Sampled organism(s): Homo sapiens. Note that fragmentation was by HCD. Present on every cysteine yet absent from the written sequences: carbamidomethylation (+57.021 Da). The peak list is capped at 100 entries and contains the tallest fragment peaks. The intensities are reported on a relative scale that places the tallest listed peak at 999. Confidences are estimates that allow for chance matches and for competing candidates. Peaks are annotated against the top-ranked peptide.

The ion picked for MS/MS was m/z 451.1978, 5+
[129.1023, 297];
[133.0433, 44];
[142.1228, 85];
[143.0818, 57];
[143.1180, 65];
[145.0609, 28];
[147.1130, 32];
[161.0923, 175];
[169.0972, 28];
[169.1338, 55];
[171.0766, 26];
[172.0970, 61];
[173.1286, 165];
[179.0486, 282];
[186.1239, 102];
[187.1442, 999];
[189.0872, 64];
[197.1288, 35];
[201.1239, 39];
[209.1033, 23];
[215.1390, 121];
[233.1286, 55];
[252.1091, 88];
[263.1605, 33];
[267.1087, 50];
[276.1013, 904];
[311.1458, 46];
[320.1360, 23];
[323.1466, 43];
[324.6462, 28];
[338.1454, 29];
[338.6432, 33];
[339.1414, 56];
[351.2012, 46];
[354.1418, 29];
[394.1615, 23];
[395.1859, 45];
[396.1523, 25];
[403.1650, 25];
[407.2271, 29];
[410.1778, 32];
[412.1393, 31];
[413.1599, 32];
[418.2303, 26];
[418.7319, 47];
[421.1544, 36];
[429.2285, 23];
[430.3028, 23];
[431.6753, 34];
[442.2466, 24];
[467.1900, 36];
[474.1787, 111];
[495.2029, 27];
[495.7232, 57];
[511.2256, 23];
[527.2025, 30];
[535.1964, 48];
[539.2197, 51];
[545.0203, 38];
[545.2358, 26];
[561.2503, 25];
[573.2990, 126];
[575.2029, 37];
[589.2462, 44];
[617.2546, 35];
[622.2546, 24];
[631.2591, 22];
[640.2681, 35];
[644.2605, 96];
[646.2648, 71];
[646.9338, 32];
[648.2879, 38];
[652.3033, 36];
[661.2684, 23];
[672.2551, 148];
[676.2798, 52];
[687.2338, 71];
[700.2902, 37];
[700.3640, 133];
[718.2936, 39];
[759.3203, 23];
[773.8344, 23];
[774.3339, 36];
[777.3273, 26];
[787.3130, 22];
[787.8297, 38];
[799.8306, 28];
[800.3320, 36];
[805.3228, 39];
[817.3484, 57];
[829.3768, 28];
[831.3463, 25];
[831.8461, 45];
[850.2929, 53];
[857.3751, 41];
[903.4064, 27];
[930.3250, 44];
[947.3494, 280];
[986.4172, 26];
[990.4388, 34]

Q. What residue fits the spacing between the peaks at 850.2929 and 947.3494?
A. Difference 97.0565, in line with proline (P) (residue mass 97.0528).

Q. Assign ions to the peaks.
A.
ion	m/z
imm(C(cam))	133.04
internal SG	145.06
internal TS-CO	161.09
internal TS-H2O	171.08
y(1)	179.05
internal GK	186.12
a(2)	187.14
internal TS	189.09
b(2)-H2O	197.13
internal HA	209.10
b(2)	215.14
internal NH	252.11
internal EH	267.11
y(2)	276.10
internal HAE-H2O	320.14
internal GGHA	323.15
internal HAE	338.15
internal SGGH	339.14
internal EHE	396.15
internal CNH	412.14
y(3)	413.16
internal PYC	421.15
internal AEHE	467.19
y(7)(2+)	474.18
y(4)	527.20
internal PYCN	535.20
internal YCNH	575.20
y(16)(3+)	617.25
y(10)-H2O(2+)	622.25
y(10)(2+)	631.26
y(17)(3+)	646.26
internal PYCNH	672.26
y(5)	687.23
y(13)(2+)	799.83
y(13)(2+) M+1	800.33
y(6)	850.29
y(7)-NH3	930.33
y(7)	947.35

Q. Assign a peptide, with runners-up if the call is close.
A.
1) TLTSGGHAEHEGKPYCNHPC (almost certain)

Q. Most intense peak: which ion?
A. m/z 187.1442 corresponds to a(2), i.e. the first 2 residues (TL), charge 1+, minus CO.

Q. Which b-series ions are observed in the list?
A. b2.

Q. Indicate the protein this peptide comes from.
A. Cysteine-rich protein 1 (CRIP1, P50238), residues 37 to 56.